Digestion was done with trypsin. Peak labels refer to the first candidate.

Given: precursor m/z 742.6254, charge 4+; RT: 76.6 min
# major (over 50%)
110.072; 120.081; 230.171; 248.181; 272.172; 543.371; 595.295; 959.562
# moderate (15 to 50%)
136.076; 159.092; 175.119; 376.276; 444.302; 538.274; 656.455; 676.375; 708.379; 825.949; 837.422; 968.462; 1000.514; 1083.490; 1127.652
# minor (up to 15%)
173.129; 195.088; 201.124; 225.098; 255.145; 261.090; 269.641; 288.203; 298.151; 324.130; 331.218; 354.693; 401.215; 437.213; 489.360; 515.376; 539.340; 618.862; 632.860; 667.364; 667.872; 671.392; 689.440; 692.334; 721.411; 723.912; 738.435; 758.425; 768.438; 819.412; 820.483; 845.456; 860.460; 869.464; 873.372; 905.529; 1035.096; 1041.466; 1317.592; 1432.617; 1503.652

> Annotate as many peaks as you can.
175.119 y1 | 272.172 y2 | 401.215 y3 | 538.274 y4 | 269.641 y4^2 | 595.295 y5 | 298.151 y5^2 | 708.379 y6 | 354.693 y6^2 | 837.422 y7 | 968.462 y8 | 1083.490 y9 | 1317.592 y11 | 1432.617 y12 | 1503.652 y13 | 331.218 b1 | 444.302 b2 | 543.371 b3 | 656.455 b4 | 959.562 b7 | 1127.652 b9 | 632.860 b10^2 | 676.375 b11^2 | 768.438 b13^2 | 825.949 b14^2 | 869.464 b15^2 | 1000.514 b17^2 | 255.145 y2-17 | 819.412 y7-18 | 667.364 b11-18^2 | 723.912 b12-18^2 | 860.460 b15-18^2 | 515.376 a3 | 173.129 LS-28 internal | 195.088 GH internal | 201.124 LS internal | 225.098 HS internal | 261.090 ME internal | 324.130 GHE internal | 437.213 ELGH internal | 110.072 Imm-H | 120.081 Imm-F | 230.171 tag ion

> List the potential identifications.
  [+229.1629]-TLVLSTDPAHSLADSFDMELGHEPR: 0.99